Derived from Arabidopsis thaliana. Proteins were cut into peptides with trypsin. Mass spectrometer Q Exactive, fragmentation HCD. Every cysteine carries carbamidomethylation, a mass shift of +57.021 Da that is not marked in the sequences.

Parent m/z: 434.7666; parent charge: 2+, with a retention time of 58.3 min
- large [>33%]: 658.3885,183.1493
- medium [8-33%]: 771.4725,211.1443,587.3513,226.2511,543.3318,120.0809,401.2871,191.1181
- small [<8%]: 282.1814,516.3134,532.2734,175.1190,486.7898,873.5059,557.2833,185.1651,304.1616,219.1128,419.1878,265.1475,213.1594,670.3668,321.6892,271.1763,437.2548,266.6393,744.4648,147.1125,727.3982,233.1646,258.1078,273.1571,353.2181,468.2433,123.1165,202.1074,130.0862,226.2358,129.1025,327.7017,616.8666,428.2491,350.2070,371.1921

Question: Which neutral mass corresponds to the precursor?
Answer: Mass (neutral) 867.519 Da, computed as (m/z − 1.00728) × 2.

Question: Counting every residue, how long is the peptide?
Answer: 8 residues long.

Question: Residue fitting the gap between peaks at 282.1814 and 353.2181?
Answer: The gap is 71.0367, which matches alanine (A), residue mass 71.0371.

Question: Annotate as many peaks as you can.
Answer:
- y1 +R, 175.1190
- y3 +IL, 401.2871
- y4 +D, 516.3134
- y5 +A, 587.3513
- y6 +A, 658.3885
- y7 +I, 771.4725
- b2 +PI, 211.1443
- b3 +A, 282.1814
- b4 +A, 353.2181
- b5 +D, 468.2433
- y2-NH3, 271.1763
- a2, 183.1493
- int. AAD, 258.1078
- int. IAAD, 371.1921

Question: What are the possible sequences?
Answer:
- PIAADILR, secure

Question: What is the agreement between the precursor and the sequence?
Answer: A theoretical m/z of 434.7662 puts the error at +1.0 ppm.

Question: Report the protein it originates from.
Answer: AMP deaminase (AMPD, O80452), residues 215 to 222.

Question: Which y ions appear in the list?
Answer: y1, y3, y4, y5, y6 and y7.